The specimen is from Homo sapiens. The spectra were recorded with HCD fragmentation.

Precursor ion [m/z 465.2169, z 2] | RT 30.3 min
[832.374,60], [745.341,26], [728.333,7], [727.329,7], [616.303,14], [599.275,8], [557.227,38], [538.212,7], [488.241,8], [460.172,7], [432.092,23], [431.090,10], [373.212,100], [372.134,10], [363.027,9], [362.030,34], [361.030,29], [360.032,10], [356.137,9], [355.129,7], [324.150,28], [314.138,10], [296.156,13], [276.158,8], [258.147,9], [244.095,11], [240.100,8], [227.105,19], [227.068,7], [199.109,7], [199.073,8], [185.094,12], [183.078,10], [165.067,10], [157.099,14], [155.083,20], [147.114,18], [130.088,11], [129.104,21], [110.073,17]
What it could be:
  PSEQDPEK | very strong
Mods: none
Molecular formula: C38H60N10O17
Taxon: Homo sapiens
Measured neutral mass: 928.419 Da
Stretches of unproven order: none
What each peak is:
ion	m/z
y3	373.212
y7	832.374
b5	557.227
y6	745.341
y1-H2O	129.104
PE internal	227.105
y1	147.114
y5	616.303
a2	157.099
b2	185.094
y1-NH3	130.088
QD internal	244.095
b3	314.138
y2-H2O	258.147
y4	488.241
y5-NH3	599.275
y2	276.158
y6-H2O	727.329
PE-CO internal	199.109
SEQD internal	460.172